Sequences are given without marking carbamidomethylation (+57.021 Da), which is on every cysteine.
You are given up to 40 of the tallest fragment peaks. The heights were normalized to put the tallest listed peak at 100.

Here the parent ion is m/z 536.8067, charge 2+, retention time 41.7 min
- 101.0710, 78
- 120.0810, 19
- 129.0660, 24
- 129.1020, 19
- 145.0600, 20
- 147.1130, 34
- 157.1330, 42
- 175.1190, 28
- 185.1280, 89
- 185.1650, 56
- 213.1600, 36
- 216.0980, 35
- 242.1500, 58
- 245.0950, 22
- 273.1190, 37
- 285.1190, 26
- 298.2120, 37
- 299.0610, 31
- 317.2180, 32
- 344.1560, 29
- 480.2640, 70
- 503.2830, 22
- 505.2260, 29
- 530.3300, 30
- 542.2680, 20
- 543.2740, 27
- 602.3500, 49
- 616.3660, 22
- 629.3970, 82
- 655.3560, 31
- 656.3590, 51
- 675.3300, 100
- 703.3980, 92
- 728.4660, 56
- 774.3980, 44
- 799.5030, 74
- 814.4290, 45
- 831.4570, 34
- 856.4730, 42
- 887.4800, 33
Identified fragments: y1 147.1130, y3 317.2180, y5 503.2830, y6 616.3660, y7 703.3980, y8 831.4570, b2 129.0660, b3 242.1500, y1-H2O 129.1020, y8-NH3 814.4290, a2 101.0710
Top candidate: GALQSLADGIK, 90%
Modifications: none
Formula: C46H81N13O16
Monoisotopic mass: 1071.5924 Da
Share of listed intensity explained: 27%
Bond coverage: 7 of 10
Organism: Mycobacterium tuberculosis
Order not fixed by the main ion series: G1-A2, A7-D8, G9-I10
Probable co-eluting peptide: LALVGLGGDEK [z=2] - b2 185.1280, b3 298.2120, y5 505.2260, y7 675.3300, y8 774.3980, y9 887.4800

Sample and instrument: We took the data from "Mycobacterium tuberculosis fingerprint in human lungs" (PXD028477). Species in the dataset: Homo sapiens and Mycobacterium tuberculosis H37Rv. Proof-of-concept study testing whether pulmonary tuberculosis can be diagnosed from exhaled breath condensate (EBC) by detecting Mycobacterium tuberculosis lipids, lipoarabinomannan and proteins. Label-free proteomics compared individual EBCs from smear-positive adult TB patients and culture- or smear-positive children with healthy adults, healthy children and adults with bacterial pneumonia, and followed some children during anti-TB treatment. Conditions of this sample: material: exhaled breath condensate; extract: total protein, trypsin digest. Enzyme used for proteolysis: trypsin. MS instrument: Q Exactive HF-X.